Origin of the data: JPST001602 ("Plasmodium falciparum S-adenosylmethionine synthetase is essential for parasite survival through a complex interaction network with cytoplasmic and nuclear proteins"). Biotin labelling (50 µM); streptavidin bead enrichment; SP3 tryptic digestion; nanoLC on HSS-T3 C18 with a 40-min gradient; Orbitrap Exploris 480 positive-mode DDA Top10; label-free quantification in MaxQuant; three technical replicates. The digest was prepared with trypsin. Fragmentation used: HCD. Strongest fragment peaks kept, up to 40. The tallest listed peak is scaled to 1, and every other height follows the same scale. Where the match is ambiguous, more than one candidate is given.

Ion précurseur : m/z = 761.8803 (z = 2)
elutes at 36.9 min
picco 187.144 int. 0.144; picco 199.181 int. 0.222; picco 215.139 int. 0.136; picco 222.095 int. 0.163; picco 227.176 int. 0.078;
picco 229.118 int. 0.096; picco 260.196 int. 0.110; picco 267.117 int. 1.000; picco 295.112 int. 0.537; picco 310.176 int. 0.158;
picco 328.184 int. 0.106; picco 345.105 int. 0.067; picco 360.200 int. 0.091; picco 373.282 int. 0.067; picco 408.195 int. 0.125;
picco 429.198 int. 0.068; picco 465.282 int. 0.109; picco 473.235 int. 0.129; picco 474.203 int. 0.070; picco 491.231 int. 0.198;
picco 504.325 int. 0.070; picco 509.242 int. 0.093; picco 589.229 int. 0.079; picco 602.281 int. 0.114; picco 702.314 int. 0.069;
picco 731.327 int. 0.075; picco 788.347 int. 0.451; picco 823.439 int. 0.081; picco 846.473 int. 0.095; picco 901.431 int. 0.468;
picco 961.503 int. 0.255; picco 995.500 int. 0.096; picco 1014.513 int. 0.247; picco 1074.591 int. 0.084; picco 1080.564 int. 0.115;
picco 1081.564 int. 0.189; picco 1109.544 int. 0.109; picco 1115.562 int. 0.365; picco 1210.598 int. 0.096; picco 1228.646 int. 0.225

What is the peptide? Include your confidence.
MYLTILGEEYYK
Assignment confidence: high

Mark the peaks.
- y2, 310.176
- y3, 473.235
- y4, 602.281
- y5, 731.327
- y6, 788.347
- y7, 901.431
- y8, 1014.513
- y9, 1115.562
- y10, 1228.646
- b2, 295.112
- b3, 408.195
- b4, 509.242
- b4-18, 491.231
- a2, 267.117
- internal LT-28, 187.144
- internal IL-28, 199.181
- internal LT, 215.139
- internal IL, 227.176
- internal LGEE, 429.198

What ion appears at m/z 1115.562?
At m/z 1115.562 the ion is y9, which denotes the last 9 residues (TILGEEYYK), charge 1+.